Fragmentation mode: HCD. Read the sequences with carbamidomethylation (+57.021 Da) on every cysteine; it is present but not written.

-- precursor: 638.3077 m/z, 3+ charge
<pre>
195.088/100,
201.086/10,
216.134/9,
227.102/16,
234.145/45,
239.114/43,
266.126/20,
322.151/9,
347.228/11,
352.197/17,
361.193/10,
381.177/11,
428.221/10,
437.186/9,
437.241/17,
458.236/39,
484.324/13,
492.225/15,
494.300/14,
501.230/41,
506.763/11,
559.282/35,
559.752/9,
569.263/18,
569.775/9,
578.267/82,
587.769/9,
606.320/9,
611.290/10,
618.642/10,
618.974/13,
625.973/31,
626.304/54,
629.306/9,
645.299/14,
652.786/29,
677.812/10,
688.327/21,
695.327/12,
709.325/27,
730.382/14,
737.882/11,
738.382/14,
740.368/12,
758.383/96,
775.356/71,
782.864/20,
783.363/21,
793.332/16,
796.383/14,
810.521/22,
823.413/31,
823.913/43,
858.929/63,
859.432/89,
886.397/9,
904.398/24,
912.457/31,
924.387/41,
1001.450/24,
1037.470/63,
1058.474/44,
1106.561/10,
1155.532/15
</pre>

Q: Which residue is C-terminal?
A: Arginine [R].

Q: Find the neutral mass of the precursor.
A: Result 1911.901 Da; calc: (m/z − 1.00728) × 3.

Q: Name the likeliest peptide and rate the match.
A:
* PSHPPELPGPESETPGER, 99%

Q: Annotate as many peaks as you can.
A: 458.236 is y4, 559.282 is y5, 688.327 is y6, 775.356 is y7, 904.398 is y8, 1001.450 is y9, 501.230 is y9++, 1058.474 is y10, 1155.532 is y11, 578.267 is y11++, 796.383 is y15++, 322.151 is b3, 645.299 is b6, 758.383 is b7, 428.221 is b8++, 912.457 is b9, 569.775 is b11++, 677.812 is b13++, 886.397 is y8-H2O, 492.225 is y9-H2O++, 569.263 is y11-H2O++, 740.368 is b7-H2O, 227.102 is int(PE), 381.177 is int(PGPE), 437.241 is int(PPEL)
Probably co-isolated: GHAGNPRDPTDEGIFISK (3+), giving 195.088 is b2, 234.145 is y2, 266.126 is b3, 347.228 is y3, 437.186 is b5, 494.300 is y4